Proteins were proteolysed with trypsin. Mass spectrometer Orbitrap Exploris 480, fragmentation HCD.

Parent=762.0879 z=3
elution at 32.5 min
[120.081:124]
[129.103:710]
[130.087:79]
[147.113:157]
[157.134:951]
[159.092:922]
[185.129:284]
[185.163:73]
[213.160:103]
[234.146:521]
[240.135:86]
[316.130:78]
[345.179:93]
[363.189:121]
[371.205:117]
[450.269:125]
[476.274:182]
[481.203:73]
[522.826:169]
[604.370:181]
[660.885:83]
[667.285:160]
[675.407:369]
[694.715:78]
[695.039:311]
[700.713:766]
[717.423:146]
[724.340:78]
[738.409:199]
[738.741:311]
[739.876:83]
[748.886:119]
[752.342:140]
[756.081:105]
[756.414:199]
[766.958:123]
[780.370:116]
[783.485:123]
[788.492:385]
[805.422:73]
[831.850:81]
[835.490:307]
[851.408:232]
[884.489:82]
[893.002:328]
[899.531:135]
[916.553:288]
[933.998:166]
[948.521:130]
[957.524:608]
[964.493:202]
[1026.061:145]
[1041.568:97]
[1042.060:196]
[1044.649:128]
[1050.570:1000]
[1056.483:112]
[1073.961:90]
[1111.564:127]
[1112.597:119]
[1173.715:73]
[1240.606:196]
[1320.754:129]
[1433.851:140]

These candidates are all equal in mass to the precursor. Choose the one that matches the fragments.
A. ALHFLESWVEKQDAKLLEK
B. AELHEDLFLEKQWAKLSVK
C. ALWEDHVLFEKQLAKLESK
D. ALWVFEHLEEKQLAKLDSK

C, namely ALWEDHVLFEKQLAKLESK.

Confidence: secure
Annotated peaks:
1050.570	y17 2+
157.134	a2
159.092	Imm-W
700.713	y17 3+
129.103	y1-H2O
957.524	y16 2+
234.146	y2
788.492	y7
675.407	y6
893.002	y15 2+
738.741	y18 3+ isotope
835.490	y14 2+
916.553	y8
185.129	b2
851.408	b7
964.493	b8
756.414	parent-NH3 3+
738.409	y18 3+
1042.060	y17-NH3 2+
1240.606	b10
476.274	y4
604.370	y5
522.826	y9 2+
147.113	y1
717.423	y12 2+
1026.061	b17 2+
1433.851	y12
752.342	b6
899.531	y8-NH3
948.521	y16-H2O 2+
1320.754	y11
1044.649	y9
1111.564	b9
450.269	y8-NH3 2+
120.081	Imm-F
766.958	y13 2+
363.189	y3
748.886	b12 2+
371.205	b3
756.081	parent-H2O 3+
213.160	int(VL)
1041.568	y17-H2O 2+
345.179	y3-H2O
660.885	y11 2+
739.876	b12-H2O 2+
884.489	y15-NH3 2+
130.087	y1-NH3
724.340	a6
316.130	int(WE)
481.203	int(EDHV)
805.422	b13 2+